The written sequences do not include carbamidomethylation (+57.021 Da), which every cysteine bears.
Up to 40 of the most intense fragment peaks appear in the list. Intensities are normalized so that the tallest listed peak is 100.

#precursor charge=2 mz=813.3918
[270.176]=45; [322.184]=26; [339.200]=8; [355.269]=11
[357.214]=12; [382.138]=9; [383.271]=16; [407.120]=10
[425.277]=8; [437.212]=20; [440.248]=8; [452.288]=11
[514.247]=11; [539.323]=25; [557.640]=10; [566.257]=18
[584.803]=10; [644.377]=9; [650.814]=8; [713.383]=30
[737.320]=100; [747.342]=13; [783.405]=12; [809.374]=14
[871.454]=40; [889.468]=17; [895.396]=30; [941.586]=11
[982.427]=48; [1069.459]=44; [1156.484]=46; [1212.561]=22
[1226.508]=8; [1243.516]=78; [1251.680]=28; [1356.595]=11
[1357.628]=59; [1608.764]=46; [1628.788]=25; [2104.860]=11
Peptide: VAVISSSSSAGNEDFR (near certain)
Molecular formula: C67H108N20O27
Monoisotopic mass: 1624.7693 Da
Precursor error: -0.1 ppm
Matched intensity: 64%
Source protein: Exodeoxyribonuclease 7 large subunit (BKM63_16910, A0A1J7BPE1)
Position in protein: 165-180
Measured neutral mass: 1624.769 Da
Order taken from the database: V1-V3, S9-A10, G11-N12, F15-R16
Ion assignments: 322.184 y2+ | 437.212 y3+ | 566.257 y4+ | 737.320 y6+ | 895.396 y8+ | 982.427 y9+ | 1069.459 y10+ | 1156.484 y11+ | 1243.516 y12+ | 1356.595 y13+ | 270.176 b3+ | 383.271 b4+ | 889.468 b10+ | 1226.508 y12-NH3+ | 452.288 b5-H2O+ | 539.323 b6-H2O+ | 713.383 b8-H2O+ | 871.454 b10-H2O+ | 355.269 a4+

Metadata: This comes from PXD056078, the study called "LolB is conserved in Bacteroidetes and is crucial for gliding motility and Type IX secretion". The sample under study is from Flavobacterium johnsoniae. The proteins were cleaved with trypsin. The spectra were recorded on timsTOF Pro.